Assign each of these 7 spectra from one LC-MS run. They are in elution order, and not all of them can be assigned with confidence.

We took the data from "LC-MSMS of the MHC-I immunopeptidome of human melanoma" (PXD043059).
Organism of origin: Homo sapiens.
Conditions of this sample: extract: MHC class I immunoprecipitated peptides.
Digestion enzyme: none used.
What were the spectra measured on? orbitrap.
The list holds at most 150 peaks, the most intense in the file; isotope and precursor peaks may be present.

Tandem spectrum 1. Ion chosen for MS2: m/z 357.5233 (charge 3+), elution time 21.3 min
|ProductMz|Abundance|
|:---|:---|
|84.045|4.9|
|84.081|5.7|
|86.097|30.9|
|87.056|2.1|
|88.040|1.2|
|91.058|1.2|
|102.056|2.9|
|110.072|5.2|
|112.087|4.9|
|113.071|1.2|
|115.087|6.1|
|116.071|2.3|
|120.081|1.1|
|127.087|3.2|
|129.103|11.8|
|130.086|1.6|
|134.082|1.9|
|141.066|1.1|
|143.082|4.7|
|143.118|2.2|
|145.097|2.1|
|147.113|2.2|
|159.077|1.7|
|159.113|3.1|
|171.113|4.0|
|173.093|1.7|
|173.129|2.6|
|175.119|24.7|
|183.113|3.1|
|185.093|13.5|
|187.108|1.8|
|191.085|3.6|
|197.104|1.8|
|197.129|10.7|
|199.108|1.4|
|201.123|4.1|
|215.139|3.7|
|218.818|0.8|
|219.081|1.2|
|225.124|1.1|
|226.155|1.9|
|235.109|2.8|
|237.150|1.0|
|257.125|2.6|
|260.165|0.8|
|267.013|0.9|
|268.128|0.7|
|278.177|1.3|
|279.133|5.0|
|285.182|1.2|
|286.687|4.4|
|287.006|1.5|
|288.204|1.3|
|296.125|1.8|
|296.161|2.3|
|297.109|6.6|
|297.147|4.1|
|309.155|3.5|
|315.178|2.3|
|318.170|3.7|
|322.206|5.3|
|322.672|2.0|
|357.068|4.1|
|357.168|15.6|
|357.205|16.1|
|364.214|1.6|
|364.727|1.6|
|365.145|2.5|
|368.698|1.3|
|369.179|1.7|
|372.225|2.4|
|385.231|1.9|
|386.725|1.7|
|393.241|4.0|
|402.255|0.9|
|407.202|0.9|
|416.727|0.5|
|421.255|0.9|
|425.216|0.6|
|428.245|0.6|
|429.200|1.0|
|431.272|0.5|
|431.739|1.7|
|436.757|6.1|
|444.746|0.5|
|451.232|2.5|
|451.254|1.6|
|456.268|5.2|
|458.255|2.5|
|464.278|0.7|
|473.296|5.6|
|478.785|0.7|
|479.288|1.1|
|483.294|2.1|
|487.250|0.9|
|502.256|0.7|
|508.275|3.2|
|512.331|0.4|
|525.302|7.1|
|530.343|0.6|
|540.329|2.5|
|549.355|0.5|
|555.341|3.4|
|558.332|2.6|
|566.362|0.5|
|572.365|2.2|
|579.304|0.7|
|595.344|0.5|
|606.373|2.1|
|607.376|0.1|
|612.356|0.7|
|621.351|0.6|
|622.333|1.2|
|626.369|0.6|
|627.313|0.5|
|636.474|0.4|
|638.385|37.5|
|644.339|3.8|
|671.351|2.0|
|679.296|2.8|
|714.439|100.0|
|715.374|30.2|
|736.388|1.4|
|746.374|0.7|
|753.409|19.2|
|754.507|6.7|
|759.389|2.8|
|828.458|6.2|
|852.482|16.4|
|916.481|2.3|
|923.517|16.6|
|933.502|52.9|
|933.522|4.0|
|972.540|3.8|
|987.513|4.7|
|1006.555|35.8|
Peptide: M(+15.99)AVDIGRHR
Certainty: fairly high
Fragment matches: y5 638.39; immonium L/I 86.10; y1 175.12; y6 753.41; y8 923.52; y7 852.48; y4 525.30; immonium H 110.07; immonium R-NH3 112.09; a2 191.09; y4-NH3 508.28; b7 759.39; b4-CH4SO 369.18; y3-NH3 451.25; y6-NH3 736.39; y6-NH3++ 368.70; immonium D 88.04; b2 219.08; int IGRH 464.28

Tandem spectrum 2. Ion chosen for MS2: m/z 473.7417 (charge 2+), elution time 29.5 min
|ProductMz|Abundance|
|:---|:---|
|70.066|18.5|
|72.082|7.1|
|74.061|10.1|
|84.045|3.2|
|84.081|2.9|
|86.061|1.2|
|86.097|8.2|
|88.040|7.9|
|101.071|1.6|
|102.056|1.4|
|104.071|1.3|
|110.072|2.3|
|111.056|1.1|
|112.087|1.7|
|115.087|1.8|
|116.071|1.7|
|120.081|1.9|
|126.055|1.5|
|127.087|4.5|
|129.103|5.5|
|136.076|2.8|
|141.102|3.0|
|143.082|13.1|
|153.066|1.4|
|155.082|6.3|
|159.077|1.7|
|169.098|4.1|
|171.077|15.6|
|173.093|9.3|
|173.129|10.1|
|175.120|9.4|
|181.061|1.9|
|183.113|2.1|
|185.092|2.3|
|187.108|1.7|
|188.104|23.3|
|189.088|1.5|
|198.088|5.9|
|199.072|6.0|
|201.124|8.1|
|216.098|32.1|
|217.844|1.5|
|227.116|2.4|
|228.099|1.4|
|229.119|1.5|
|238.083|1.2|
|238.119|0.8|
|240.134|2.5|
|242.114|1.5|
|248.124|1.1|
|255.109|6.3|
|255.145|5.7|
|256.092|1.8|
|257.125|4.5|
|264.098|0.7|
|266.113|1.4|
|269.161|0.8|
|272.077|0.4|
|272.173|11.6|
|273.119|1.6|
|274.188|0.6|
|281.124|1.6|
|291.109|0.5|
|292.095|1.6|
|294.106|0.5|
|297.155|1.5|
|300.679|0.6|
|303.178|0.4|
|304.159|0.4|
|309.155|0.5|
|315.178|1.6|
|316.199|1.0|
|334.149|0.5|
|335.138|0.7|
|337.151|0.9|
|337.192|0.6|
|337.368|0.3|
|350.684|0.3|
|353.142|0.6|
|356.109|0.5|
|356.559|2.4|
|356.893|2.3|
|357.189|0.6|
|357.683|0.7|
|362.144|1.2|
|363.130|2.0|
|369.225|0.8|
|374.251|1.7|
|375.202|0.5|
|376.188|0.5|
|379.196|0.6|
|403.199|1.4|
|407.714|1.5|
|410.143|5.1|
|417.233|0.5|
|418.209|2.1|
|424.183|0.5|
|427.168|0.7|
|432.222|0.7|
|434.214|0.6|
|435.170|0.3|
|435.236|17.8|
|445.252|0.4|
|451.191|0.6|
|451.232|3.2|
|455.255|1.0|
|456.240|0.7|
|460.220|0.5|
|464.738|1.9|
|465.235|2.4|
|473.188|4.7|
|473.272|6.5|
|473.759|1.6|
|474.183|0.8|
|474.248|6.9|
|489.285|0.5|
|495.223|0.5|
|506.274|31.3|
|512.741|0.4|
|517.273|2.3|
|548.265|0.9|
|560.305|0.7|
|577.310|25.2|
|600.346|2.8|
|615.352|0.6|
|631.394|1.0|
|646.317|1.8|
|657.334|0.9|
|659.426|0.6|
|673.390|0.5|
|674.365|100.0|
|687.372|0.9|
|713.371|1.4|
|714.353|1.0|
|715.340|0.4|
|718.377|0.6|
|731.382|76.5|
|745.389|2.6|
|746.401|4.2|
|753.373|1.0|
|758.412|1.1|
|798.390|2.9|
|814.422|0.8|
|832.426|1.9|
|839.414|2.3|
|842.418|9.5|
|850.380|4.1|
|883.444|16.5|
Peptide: not identified

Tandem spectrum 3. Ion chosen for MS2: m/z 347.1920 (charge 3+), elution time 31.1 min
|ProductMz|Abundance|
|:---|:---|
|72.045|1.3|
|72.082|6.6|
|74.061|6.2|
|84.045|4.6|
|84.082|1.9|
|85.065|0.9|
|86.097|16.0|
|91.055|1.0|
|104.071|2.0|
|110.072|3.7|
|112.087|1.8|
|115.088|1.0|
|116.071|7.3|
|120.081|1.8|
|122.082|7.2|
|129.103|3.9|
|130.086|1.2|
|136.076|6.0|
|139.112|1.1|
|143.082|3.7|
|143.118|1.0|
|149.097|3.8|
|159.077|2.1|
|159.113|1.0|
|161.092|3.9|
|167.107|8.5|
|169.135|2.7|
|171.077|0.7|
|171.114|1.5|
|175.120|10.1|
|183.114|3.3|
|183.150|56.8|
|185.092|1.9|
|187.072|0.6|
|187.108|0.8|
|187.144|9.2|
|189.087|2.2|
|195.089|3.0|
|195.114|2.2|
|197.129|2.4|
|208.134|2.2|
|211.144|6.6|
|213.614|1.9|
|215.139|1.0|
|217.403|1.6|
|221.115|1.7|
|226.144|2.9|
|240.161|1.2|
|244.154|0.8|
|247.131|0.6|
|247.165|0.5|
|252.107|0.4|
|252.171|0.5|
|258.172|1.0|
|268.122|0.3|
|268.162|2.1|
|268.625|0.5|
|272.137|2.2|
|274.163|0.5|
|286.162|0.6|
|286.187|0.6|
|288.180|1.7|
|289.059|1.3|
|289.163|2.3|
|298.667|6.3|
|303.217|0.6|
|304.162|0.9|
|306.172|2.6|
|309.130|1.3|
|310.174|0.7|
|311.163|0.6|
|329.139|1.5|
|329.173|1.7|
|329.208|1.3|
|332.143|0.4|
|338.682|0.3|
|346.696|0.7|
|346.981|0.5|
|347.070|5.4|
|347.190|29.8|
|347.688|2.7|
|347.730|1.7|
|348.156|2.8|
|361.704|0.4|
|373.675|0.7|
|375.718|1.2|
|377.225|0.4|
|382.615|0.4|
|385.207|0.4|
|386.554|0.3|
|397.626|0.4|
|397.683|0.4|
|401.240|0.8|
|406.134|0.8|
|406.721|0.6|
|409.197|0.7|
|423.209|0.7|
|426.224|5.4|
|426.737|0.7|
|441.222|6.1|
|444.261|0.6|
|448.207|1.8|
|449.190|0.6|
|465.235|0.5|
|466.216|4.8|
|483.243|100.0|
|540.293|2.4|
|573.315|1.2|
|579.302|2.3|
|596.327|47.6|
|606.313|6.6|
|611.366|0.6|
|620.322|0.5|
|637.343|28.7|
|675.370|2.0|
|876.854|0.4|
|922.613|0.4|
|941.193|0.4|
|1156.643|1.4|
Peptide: STTLPVHER
Certainty: low
Fragment matches: precursor+++ 347.19; y5 637.34; immonium L/I 86.10; y1 175.12; immonium V 72.08; immonium T 74.06; y3 441.22; immonium E-H2O 84.05; a2 161.09; immonium H 110.07; y4 540.29; b2 189.09; immonium R-NH3 112.09; y3++ 221.12; y6++ 375.72; y2 304.16; b2-H2O 171.08; y5-H2O++ 310.17; y3-H2O 423.21; y5-NH3 620.32; b4-H2O 385.21

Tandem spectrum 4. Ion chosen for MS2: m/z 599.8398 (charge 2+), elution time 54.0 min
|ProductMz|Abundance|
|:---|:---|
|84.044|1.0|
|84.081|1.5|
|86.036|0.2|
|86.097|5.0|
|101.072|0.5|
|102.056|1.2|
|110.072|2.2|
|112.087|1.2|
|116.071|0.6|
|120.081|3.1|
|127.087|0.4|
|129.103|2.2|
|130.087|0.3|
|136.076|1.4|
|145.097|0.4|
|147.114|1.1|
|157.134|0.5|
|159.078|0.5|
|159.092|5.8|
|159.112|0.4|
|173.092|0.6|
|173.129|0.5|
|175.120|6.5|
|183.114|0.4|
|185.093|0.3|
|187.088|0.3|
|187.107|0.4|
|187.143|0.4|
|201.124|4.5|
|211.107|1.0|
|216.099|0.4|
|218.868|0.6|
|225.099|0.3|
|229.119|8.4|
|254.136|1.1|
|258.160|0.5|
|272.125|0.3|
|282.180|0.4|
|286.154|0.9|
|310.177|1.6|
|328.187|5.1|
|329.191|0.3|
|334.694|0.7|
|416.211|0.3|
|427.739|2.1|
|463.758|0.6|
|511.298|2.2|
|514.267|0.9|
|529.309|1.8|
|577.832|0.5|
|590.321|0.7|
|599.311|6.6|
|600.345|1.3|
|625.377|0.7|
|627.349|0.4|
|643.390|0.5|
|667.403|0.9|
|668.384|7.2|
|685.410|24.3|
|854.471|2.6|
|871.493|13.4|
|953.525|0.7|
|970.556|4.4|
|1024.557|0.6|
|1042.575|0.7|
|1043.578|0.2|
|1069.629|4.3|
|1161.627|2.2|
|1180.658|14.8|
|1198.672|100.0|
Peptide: not identified

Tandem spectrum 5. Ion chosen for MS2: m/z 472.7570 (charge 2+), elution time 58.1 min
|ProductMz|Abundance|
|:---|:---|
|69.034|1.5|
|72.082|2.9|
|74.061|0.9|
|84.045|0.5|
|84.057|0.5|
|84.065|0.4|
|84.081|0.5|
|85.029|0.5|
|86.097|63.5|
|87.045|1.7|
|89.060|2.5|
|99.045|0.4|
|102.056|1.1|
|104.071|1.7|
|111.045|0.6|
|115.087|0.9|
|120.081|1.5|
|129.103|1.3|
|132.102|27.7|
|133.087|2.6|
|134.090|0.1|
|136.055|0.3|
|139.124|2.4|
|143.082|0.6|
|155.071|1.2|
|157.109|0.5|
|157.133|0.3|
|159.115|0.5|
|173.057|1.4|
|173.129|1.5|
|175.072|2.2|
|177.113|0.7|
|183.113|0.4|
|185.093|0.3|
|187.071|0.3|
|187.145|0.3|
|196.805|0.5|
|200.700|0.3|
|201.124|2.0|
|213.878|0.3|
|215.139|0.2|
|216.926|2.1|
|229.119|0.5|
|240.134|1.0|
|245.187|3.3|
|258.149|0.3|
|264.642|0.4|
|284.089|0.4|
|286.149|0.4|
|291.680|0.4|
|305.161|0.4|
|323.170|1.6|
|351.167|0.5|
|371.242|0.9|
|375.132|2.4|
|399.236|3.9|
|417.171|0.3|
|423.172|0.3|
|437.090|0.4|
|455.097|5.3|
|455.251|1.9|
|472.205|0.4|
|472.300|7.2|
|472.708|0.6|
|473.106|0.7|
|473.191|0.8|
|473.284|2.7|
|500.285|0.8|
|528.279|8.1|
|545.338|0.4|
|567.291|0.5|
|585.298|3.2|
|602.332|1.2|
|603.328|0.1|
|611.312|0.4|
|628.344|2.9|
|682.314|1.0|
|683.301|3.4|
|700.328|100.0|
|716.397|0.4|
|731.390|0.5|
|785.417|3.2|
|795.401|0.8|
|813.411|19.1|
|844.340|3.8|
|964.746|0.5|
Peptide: REIEGDLL
Certainty: medium
Fragment matches: b6 700.33; immonium L/I 86.10; y1 132.10; b7 813.41; b4 528.28; b3 399.24; b6-NH3 683.30; y2 245.19; a7 785.42; b5 585.30; int DL-CO 201.12; int GD 173.06; immonium E 102.06; b6-H2O 682.31; a3 371.24; b7-H2O 795.40; a4 500.29; int DL 229.12; b5-H2O 567.29; immonium E-H2O 84.05; b2 286.15; b4++ 264.64; int EG 187.07

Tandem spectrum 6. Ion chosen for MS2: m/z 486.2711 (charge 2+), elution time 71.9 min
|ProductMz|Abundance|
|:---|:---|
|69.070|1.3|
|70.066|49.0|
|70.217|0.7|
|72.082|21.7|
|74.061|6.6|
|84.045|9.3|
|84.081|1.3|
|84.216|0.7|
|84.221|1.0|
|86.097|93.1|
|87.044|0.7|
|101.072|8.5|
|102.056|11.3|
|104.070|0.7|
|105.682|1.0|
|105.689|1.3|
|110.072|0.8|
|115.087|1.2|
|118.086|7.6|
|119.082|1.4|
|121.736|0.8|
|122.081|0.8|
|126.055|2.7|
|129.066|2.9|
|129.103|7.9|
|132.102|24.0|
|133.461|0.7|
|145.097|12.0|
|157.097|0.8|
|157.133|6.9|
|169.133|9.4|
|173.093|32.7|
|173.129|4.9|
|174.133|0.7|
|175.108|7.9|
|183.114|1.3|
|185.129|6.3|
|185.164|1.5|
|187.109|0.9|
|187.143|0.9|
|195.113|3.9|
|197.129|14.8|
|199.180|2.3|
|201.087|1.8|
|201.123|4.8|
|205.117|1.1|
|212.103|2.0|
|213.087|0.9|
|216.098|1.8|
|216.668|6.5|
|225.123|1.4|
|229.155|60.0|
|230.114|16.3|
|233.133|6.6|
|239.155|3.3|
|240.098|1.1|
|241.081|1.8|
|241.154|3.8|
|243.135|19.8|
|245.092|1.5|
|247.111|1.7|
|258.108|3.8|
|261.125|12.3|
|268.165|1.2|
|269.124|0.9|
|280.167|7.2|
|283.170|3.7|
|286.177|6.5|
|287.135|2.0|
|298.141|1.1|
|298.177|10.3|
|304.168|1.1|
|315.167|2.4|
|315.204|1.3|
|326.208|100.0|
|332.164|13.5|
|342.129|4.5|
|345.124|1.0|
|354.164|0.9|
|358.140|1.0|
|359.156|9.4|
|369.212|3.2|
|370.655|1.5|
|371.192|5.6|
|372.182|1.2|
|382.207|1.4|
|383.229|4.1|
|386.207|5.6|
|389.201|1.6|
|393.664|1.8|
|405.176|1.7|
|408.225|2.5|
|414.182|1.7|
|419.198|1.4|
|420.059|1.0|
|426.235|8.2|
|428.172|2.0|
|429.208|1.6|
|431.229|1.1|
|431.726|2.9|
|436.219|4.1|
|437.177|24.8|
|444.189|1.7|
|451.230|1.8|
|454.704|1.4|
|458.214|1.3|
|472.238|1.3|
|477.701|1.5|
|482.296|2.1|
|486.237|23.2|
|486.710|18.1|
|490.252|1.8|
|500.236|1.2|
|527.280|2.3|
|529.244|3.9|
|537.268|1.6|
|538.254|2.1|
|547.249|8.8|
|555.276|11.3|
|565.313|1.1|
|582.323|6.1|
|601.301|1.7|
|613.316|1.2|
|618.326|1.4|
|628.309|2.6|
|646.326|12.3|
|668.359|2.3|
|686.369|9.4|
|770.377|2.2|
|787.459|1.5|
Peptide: no reliable match

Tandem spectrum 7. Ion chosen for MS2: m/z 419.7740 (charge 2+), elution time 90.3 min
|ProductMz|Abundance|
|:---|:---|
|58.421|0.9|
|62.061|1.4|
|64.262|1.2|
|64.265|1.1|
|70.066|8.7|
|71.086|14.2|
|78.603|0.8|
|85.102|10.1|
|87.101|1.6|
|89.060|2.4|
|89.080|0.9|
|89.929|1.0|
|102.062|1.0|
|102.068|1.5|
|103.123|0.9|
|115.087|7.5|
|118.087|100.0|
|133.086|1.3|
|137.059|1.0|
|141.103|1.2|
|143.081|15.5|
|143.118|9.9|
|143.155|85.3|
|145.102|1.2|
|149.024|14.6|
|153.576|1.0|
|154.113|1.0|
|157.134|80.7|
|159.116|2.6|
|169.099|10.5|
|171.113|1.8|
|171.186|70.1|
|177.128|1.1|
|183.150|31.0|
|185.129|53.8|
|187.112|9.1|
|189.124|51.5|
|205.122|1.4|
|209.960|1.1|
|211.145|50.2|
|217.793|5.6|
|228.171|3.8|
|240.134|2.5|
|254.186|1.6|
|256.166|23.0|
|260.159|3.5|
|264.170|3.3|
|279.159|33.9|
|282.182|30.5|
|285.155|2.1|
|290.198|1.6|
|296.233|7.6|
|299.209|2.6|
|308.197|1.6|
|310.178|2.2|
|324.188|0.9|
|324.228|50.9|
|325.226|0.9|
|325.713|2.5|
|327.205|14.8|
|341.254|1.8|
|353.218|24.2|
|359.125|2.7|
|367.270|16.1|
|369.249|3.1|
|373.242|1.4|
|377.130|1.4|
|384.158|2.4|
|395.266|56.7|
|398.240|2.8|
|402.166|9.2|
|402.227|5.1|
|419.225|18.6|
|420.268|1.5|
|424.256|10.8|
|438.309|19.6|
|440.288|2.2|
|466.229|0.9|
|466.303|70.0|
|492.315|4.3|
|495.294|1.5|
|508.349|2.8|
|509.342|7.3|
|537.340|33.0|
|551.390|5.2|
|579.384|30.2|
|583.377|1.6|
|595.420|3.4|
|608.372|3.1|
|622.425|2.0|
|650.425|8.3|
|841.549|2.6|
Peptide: AIAPIIAAV
Certainty: fairly high
Fragment matches: y1 118.09; a2 157.13; b5 466.30; int IAPI 395.27; b2 185.13; y2 189.12; int PII 324.23; int IAP 282.18; b6 579.38; b4 353.22; b3 256.17; a5 438.31; immonium P 70.07; b7 650.43; a6 551.39; a3 228.17; y3 260.16; int IIAA 369.25; a7 622.43; y2-H2O 171.11; y6 583.38; y4 373.24; a4 325.23